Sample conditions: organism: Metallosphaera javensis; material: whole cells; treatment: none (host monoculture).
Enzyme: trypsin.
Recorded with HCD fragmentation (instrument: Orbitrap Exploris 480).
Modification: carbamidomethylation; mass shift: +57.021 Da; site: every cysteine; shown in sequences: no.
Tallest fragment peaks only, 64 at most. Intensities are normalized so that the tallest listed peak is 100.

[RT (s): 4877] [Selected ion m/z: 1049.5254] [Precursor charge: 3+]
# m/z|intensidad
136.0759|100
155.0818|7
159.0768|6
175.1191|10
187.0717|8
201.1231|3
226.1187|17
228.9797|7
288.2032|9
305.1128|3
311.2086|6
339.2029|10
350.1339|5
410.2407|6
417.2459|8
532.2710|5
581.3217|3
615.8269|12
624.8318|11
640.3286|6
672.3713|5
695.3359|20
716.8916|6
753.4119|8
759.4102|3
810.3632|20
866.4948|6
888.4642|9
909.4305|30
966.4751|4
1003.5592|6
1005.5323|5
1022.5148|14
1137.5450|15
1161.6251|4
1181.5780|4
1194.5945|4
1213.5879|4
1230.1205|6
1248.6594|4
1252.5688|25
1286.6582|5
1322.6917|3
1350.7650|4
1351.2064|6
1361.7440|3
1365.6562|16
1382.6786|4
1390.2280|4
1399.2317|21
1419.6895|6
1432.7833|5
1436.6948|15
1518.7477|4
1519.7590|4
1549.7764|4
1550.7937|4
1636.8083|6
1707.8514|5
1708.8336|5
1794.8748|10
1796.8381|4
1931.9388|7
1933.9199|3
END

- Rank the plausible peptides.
  DAYPGALATEILHSASLALDDIVDYDEIR 99%

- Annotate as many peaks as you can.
  * 136.08 = imm. Y
* 909.43 = y7+
* 1252.57 = y10+
* 810.36 = y6+
* 695.34 = y5+
* 226.12 = internal PGA
* 1365.66 = y11+
* 1436.69 = y12+
* 1137.55 = y9+
* 1022.51 = y8+
* 1794.87 = y16+
* 339.20 = internal PGAL
* 175.12 = y1+
* 288.20 = y2+
* 187.07 = b2+
* 417.25 = y3+
* 155.08 = internal PG
* 1931.94 = y17+
* 1636.81 = y14+
* 410.24 = internal PGALA
* 159.08 = a2+
* 1230.12 = y22++
* 1707.85 = y15+
* 1286.66 = y23++
* 532.27 = y4+
* 350.13 = b3+
* 966.48 = y17++
* 1549.78 = y13+
* 1194.59 = y21++
* 201.12 = internal SL

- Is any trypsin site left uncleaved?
  No missed cleavages.